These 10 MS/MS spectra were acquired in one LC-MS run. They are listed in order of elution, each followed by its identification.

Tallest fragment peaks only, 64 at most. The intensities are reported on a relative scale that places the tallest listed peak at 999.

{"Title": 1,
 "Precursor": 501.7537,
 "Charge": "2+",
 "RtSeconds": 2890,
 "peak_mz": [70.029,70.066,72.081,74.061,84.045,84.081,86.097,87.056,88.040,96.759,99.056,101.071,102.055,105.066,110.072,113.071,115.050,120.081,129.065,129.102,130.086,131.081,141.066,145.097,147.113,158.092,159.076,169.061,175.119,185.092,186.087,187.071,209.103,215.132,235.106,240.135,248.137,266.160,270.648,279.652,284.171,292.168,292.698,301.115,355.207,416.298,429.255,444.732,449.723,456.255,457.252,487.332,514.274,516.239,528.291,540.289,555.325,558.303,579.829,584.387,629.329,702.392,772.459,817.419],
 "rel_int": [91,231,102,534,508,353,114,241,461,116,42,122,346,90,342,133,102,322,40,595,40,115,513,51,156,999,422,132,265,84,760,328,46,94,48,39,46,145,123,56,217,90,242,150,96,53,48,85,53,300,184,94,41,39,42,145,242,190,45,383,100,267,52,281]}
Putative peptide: NADFVTAHK - 99%
Formula: C44H67N13O14
Error: -0.2 ppm
Order taken from the database: none
Ion assignments: 72.081 -> immonium V, 74.061 -> immonium T, 84.081 -> immonium K-17, 87.056 -> a1, 88.040 -> immonium D, 110.072 -> immonium H, 120.081 -> immonium F, 129.102 -> y1-18, 130.086 -> y1-17, 147.113 -> y1, 158.092 -> a2, 169.061 -> b2-17, 186.087 -> b2, 266.160 -> y2-18, 284.171 -> y2, 301.115 -> b3, 355.207 -> y3, 444.732 -> y8^2+, 456.255 -> y4, 555.325 -> y5, 702.392 -> y6, 817.419 -> y7

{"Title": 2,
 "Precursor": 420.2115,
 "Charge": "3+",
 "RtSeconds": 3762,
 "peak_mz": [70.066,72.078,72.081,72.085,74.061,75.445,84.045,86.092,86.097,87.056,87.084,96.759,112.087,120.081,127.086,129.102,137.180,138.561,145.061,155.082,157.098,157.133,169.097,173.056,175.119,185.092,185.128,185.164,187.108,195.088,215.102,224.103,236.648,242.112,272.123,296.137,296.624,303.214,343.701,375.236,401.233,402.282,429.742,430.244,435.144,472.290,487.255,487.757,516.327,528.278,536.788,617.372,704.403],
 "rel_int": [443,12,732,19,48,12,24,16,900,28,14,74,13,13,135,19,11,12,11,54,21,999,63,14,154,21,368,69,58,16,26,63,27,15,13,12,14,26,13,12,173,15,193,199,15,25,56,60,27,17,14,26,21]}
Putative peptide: GHTFETNPSIR - 85%
Formula: C54H83N17O18
Error: +2.0 ppm
Order taken from the database: G1-H2, F4-N7, S9-I10
Ion assignments: 70.066 -> immonium P, 74.061 -> immonium T, 84.045 -> immonium E-18, 86.097 -> immonium L/I, 87.056 -> immonium N, 112.087 -> immonium R-17, 120.081 -> immonium F, 175.119 -> y1, 195.088 -> b2, 236.648 -> y4^2+, 296.137 -> b3, 375.236 -> y3, 472.290 -> y4

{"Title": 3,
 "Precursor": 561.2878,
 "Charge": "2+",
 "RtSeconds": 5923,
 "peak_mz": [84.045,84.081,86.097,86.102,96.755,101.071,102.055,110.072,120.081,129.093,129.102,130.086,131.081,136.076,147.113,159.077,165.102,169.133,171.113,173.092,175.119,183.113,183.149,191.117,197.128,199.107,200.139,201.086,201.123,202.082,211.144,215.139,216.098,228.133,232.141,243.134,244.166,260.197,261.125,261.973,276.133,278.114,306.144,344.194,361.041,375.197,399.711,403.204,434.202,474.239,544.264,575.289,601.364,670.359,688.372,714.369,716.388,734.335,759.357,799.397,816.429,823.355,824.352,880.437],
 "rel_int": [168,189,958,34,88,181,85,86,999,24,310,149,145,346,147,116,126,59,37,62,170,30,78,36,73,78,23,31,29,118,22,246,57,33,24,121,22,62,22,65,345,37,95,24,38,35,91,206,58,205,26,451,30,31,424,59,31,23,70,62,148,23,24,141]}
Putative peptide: SAFQLTAGGNR - 99%
Formula: C47H76N16O16
Error: -1.3 ppm
Order taken from the database: S1-A2, G8-N10
Ion assignments: 84.045 -> immonium Q-17, 86.097 -> immonium L/I, 101.071 -> immonium Q, 120.081 -> immonium F, 131.081 -> a2, 159.077 -> b2, 173.092 -> internal TA, 175.119 -> y1, 197.128 -> internal LT-18, 215.139 -> internal LT, 276.133 -> internal FQ, 306.144 -> b3, 399.711 -> y8-18^2+, 403.204 -> y4, 434.202 -> b4, 474.239 -> y5, 575.289 -> y6, 670.359 -> y7-18, 688.372 -> y7, 799.397 -> y8-17, 816.429 -> y8

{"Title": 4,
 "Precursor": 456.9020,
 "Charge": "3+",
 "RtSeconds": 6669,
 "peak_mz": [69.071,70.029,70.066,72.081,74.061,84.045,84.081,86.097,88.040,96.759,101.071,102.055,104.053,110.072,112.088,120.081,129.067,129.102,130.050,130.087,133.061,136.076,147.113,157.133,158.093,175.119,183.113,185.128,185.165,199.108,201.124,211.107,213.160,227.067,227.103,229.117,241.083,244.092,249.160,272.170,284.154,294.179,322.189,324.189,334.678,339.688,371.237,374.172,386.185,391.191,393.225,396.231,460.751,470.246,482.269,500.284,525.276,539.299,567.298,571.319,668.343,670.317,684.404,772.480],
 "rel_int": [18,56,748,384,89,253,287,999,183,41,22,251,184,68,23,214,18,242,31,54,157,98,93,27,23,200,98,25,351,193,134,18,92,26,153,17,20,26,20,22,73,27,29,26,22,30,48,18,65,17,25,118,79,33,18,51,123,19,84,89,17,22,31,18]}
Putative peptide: VIPEFDTPGHTR - 90%
Formula: C61H93N17O19
Error: +0.6 ppm
Order taken from the database: V1-I2, P3-D6, G9-T11
Ion assignments: 70.066 -> immonium P, 72.081 -> immonium V, 74.061 -> immonium T, 84.045 -> immonium E-18, 86.097 -> immonium L/I, 88.040 -> immonium D, 102.055 -> immonium E, 110.072 -> immonium H, 112.088 -> immonium R-17, 120.081 -> immonium F, 158.093 -> y1-17, 175.119 -> y1, 185.165 -> a2, 199.108 -> internal TP, 213.160 -> b2, 227.103 -> internal PE, 284.154 -> y5^2+, 334.678 -> y6^2+, 374.172 -> internal PEF, 386.185 -> y10^3+, 470.246 -> y4, 567.298 -> y5, 668.343 -> y6

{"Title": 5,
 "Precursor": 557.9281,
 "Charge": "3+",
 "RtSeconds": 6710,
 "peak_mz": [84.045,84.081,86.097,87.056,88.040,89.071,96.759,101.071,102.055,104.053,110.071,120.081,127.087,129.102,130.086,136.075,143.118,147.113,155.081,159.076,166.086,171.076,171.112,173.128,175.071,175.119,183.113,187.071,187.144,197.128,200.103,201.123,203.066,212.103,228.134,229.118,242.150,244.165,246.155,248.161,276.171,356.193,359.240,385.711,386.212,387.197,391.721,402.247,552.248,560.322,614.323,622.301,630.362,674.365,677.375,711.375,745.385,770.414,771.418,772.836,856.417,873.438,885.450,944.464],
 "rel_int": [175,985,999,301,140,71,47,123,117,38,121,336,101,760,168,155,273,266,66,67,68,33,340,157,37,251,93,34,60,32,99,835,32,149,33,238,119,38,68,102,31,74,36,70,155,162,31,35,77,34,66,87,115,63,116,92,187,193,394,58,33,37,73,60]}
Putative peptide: KDSDAEEFKGWMTK - 90%
Formula: C73H110N18O25S
Error: +0.9 ppm
Order taken from the database: K1-S3, D4-K9, G10-M12
Ion assignments: 84.045 -> immonium E-18, 84.081 -> immonium K-17, 88.040 -> immonium D, 102.055 -> immonium E, 104.053 -> immonium M, 120.081 -> immonium F, 129.102 -> y1-18, 130.086 -> y1-17, 147.113 -> y1, 166.086 -> b3^2+, 248.161 -> y2, 552.248 -> prec-17^3+, 622.301 -> y5

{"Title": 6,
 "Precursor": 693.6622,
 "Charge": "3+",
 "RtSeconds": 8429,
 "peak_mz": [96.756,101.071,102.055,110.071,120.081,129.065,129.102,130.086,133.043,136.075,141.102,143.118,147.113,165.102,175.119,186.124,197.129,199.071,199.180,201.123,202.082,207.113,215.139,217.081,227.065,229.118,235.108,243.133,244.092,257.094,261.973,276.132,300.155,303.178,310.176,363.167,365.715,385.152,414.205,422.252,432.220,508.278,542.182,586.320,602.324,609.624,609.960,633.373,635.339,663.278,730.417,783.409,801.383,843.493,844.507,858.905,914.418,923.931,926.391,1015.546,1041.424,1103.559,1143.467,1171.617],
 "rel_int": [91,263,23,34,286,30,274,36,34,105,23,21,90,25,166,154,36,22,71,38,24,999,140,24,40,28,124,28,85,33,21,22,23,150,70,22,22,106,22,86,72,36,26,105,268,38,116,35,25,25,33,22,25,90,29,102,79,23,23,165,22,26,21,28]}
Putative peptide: SFQDSNNDGVGDLKGIEQR - 99%
Formula: C85H135N27O34
Error: -0.8 ppm
Order taken from the database: S1-F2, S5-D8, G9-V10, G11-D12, G15-I16
Ion assignments: 101.071 -> immonium Q, 102.055 -> immonium E, 120.081 -> immonium F, 175.119 -> y1, 186.124 -> internal KG, 201.123 -> internal DL-28, 202.082 -> internal SN, 207.113 -> a2, 215.139 -> internal IE-28, 229.118 -> internal DL, 235.108 -> b2, 243.133 -> internal IE, 244.092 -> internal QD, 276.132 -> internal FQ, 300.155 -> internal GIE, 303.178 -> y2, 363.167 -> b3, 365.715 -> y6^2+, 414.205 -> y3-18, 422.252 -> y7^2+, 432.220 -> y3, 508.278 -> y9^2+, 586.320 -> y11^2+, 602.324 -> y5, 730.417 -> y6, 801.383 -> y15^2+, 843.493 -> y7, 858.905 -> y16^2+, 914.418 -> y17-17^2+, 1015.546 -> y9, 1171.617 -> y11

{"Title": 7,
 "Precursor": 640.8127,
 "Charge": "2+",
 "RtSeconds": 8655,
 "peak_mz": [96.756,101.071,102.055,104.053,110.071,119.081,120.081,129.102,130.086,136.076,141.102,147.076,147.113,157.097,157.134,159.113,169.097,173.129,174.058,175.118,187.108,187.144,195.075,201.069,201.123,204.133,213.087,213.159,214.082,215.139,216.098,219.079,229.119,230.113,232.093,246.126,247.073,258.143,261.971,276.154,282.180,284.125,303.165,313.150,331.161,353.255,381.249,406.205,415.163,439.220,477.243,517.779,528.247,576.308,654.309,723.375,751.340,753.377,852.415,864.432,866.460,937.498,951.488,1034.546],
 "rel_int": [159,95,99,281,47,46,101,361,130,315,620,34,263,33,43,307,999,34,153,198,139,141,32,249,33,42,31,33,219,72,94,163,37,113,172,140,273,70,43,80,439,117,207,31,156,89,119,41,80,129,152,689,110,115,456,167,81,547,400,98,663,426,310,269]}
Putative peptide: MDPALVSQYEK - 99%
Formula: C56H89N13O19S
Error: -0.8 ppm
Order taken from the database: M1-D2, S7-Q8
Ion assignments: 101.071 -> immonium Q, 102.055 -> immonium E, 104.053 -> immonium M, 129.102 -> y1-18, 130.086 -> y1-17, 136.076 -> immonium Y, 147.113 -> y1, 219.079 -> a2, 247.073 -> b2, 258.143 -> y2-18, 276.154 -> y2, 282.180 -> internal PAL, 284.125 -> internal DPA, 381.249 -> internal PALV, 415.163 -> b4, 439.220 -> y3, 517.779 -> y9^2+, 528.247 -> b5, 654.309 -> y5, 753.377 -> y6, 866.460 -> y7, 937.498 -> y8, 1034.546 -> y9

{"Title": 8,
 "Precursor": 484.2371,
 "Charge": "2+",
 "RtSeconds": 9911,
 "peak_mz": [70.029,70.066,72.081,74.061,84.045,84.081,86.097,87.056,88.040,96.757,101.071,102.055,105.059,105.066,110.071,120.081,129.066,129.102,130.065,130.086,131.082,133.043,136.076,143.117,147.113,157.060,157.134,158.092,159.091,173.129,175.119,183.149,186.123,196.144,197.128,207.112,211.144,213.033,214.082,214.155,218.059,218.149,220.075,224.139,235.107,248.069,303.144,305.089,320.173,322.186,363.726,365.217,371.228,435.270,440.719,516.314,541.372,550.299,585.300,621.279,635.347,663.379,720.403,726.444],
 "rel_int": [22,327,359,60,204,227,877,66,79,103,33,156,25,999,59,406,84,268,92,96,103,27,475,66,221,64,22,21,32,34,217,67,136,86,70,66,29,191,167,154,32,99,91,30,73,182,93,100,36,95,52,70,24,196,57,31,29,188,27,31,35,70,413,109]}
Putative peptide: SC[+57.0215]GIDIFR - 99%
Formula: C41H66N12O13S
Error: +0.4 ppm
Order taken from the database: none
Ion assignments: 86.097 -> immonium L/I, 88.040 -> immonium D, 120.081 -> immonium F, 133.043 -> immonium C(cam), 158.092 -> y1-17, 175.119 -> y1, 220.075 -> a2, 248.069 -> b2, 305.089 -> b3, 322.186 -> y2, 435.270 -> y3, 440.719 -> y7^2+, 550.299 -> y4, 663.379 -> y5, 720.403 -> y6

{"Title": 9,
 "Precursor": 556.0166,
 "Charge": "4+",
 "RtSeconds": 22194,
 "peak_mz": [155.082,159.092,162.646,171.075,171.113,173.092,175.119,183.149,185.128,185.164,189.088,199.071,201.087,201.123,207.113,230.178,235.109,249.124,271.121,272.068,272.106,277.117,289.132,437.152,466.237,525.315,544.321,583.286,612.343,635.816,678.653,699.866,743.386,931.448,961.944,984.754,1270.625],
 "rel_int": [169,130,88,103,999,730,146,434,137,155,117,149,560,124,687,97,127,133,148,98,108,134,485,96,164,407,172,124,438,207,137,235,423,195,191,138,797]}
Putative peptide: VAESFEC[+57.0215]KPIEGMMSHQLK - 90%
Formula: C95H153N25O30S3
Error: -0.2 ppm
Order taken from the database: V1-A2, E3-C7, P9-E11, G12-M13, H16-K19
Ion assignments: 171.113 -> b2, 437.152 -> internal FEC[+57.0215], 525.315 -> y4, 612.343 -> y5, 635.816 -> y11^2+, 699.866 -> y12^2+, 743.386 -> y6, 931.448 -> y8, 1270.625 -> y11

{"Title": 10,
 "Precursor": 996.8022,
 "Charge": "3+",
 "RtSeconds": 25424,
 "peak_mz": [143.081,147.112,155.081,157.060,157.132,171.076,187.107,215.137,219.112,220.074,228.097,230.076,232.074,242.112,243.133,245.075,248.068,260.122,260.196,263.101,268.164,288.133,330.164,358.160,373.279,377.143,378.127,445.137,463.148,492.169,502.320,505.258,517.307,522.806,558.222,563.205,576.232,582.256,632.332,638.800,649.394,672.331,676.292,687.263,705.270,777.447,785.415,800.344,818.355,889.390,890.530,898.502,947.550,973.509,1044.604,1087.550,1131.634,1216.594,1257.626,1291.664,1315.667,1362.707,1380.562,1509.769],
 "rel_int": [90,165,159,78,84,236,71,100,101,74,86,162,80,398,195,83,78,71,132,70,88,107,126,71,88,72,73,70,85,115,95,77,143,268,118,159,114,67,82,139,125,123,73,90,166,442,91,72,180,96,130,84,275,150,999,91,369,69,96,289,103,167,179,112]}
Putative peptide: LESMDEIANDFDVFAC[+57.0215]SPGLGAFELLK - 99%
Formula: C133H202N30O44S2
Error: -2.8 ppm
Order taken from the database: L1-E2, M4-D5, N9-D12, G21-A22
Ion assignments: 147.112 -> y1, 155.081 -> internal PG, 215.137 -> a2, 219.112 -> internal FA, 220.074 -> internal C[+57.0215]S-28, 230.076 -> internal ND, 232.074 -> internal AC[+57.0215], 242.112 -> internal SPG, 243.133 -> b2, 245.075 -> internal DE, 248.068 -> internal C[+57.0215]S, 260.196 -> y2, 263.101 -> internal DF, 268.164 -> internal PGL, 330.164 -> b3, 358.160 -> internal DEI, 373.279 -> y3, 377.143 -> internal NDF, 378.127 -> internal DFD, 463.148 -> internal ESMD, 492.169 -> internal NDFD, 502.320 -> y4, 522.806 -> y10^2+, 558.222 -> b5-18, 576.232 -> b5, 649.394 -> y5, 687.263 -> b6-18, 705.270 -> b6, 777.447 -> y7, 800.344 -> b7-18, 818.355 -> b7, 889.390 -> b8, 890.530 -> y8, 947.550 -> y9, 1044.604 -> y10, 1131.634 -> y11, 1291.664 -> y12, 1362.707 -> y13, 1380.562 -> b12, 1509.769 -> y14

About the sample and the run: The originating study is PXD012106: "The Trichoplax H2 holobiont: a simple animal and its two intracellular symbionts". Species sampled: Trichoplax sp. H2. Recorded for this sample: material: whole animals. The proteins underwent trypsin digestion. Setup: Q Exactive, HCD.